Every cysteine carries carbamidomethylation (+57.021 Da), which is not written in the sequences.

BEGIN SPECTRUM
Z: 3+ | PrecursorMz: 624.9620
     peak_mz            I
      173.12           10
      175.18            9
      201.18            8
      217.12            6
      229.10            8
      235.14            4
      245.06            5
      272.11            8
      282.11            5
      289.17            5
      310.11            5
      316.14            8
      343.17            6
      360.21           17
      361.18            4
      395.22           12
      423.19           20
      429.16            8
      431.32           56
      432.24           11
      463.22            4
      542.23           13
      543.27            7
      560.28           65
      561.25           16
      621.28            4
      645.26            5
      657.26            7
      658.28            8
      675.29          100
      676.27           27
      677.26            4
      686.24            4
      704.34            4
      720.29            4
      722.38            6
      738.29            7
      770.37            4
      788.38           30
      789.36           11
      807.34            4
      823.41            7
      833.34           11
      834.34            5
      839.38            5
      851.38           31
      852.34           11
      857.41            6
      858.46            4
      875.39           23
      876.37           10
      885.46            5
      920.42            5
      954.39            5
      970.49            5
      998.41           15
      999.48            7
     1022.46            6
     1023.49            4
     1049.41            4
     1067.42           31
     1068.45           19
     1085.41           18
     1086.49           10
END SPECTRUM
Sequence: IDGHPTTEFSLDEAANR (prob. 0.99)
Mods: none | Precursor error: -0.4 ppm | Matched intensity: 83% | Bonds covered: 13 of 16 | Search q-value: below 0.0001 | From protein: Carboxyl-terminal-processing protease (Tery_1138, Q116S4) | Precursor neutral mass: 1871.864 Da | Residues whose order the peaks leave open: I1-D2, G3-H4, P5-T6
What each peak is: {"175.18": "y1", "201.18": "a2", "229.10": "b2", "272.11": "y2-NH3", "289.17": "y2", "343.17": "y3-NH3", "360.21": "y3", "361.18": "y3 isotope", "423.19": "b4", "429.16": "y8-H2O++", "431.32": "y4", "432.24": "y4 isotope", "542.23": "y5-H2O", "560.28": "y5", "561.25": "y5 isotope", "621.28": "b6", "658.28": "y6-NH3", "675.29": "y6", "676.27": "y6 isotope", "704.34": "b7-H2O", "722.38": "b7", "770.37": "y7-H2O", "788.38": "y7", "789.36": "y7 isotope", "833.34": "b8-H2O", "834.34": "b8-H2O isotope", "851.38": "b8", "852.34": "b8 isotope", "857.41": "y8-H2O", "858.46": "y8-H2O isotope", "875.39": "y8", "876.37": "y8 isotope", "998.41": "b9", "999.48": "b9 isotope", "1022.46": "y9", "1023.49": "y9 isotope", "1067.42": "b10-H2O", "1068.45": "b10-H2O isotope", "1085.41": "b10", "1086.49": "b10 isotope"}

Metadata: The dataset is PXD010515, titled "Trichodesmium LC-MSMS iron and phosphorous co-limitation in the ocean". The sample was prepared from Trichodesmium erythraeum IMS101. Sample details: strain: IMS101. The sample was digested using trypsin. The instrument was Orbitrap Fusion. Fragment m/z values are accurate only to about 0.5.